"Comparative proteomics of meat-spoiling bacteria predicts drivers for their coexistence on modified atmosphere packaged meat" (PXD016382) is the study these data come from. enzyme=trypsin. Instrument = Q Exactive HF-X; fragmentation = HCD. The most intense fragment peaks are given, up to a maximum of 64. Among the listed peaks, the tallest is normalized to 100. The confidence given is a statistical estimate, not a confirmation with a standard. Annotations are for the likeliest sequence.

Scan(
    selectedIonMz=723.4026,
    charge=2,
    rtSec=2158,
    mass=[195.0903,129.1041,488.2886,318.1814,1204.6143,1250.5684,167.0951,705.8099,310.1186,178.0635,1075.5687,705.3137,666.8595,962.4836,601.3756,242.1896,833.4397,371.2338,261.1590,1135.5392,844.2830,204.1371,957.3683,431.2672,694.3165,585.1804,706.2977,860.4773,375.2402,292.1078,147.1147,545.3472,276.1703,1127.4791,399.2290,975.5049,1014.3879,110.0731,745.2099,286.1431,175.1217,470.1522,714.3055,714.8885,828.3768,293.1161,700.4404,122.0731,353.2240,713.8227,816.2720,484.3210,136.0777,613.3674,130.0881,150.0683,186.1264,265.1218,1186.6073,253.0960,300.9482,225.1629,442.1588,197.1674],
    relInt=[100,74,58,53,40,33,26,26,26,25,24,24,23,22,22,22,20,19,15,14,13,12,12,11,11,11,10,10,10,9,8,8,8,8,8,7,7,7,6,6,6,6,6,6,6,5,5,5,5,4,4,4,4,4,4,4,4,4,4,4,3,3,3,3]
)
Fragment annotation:
175.1217,y_1
225.1629,b_2-NH3
242.1896,b_2
276.1703,y_2
353.2240,b_3-H2O
371.2338,b_3
375.2402,y_3
484.3210,b_4
545.3472,y_5
613.3674,b_5
666.8595,y_11^2+
714.8885,precursor-NH3^2+
833.4397,y_7
962.4836,y_8
1075.5687,y_9
1186.6073,y_10-H2O
1204.6143,y_10
ID: LKELEQC(cam)GIVTR
Chance of being right: 99%
Modified residues: carbamidomethylation on C7
Elemental formula: C61H108N18O20S
Theoretical neutral mass: 1444.7708 Da
Precursor error: +13.7 ppm
Explained intensity: 24%
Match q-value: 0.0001
Protein: Helix-turn-helix domain-containing protein (RAK27_06970, A0AAW9K4V6)
Neutral mass: 1444.791 Da
Order taken from the database: Q6-C7, G8-I9